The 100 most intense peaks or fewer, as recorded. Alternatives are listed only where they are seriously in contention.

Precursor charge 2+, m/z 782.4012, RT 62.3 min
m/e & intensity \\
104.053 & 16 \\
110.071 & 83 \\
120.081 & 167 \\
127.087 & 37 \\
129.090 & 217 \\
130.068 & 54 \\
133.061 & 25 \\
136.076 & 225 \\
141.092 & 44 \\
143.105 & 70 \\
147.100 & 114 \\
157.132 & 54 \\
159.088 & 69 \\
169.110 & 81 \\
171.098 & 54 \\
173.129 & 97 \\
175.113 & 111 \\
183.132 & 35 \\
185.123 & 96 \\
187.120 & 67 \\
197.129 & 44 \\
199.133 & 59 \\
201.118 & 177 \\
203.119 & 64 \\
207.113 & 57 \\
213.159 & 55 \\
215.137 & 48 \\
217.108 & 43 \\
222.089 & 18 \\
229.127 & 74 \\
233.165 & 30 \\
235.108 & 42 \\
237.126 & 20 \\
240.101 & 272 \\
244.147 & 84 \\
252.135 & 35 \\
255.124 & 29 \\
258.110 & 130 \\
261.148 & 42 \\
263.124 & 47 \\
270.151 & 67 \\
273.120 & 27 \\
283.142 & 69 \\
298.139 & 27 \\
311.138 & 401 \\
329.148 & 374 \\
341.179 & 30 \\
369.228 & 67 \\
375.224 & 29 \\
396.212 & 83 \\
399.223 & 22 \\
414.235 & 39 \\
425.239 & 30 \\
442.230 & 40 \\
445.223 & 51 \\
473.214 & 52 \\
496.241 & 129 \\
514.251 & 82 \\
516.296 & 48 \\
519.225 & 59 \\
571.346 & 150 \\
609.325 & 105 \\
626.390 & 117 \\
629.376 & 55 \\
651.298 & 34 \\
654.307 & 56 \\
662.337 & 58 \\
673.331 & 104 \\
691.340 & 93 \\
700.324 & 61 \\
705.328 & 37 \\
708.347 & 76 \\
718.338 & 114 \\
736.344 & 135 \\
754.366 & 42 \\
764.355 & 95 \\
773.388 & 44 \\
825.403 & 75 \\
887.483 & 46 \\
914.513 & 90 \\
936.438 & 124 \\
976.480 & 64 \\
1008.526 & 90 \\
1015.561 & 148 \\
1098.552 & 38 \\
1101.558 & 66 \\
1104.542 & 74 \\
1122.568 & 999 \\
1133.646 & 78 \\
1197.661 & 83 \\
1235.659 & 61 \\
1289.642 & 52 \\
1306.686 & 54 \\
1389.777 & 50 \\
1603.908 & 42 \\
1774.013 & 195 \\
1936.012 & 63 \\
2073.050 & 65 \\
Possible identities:
* EQAIPSITDIFSDK - 90%
Molecular formula: C69H110N16O25; Error: +3.2 ppm; Explained intensity: 35%; Bond coverage: 6 of 13
Labelled peaks:
ion	m/z
Imm-F	120.081
b2-H2O	240.101
b2	258.110
b3-H2O	311.138
b3	329.148
int. PSIT	399.223
a4	414.235
b4	442.230
y4	496.241
int. PSITD	514.251
y5	609.325
precursor-H2O++	773.388
y7	825.403
y10-H2O	1104.542
y10	1122.568
y11	1235.659
y12	1306.686

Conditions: Proteins were subjected to digestion with trypsin.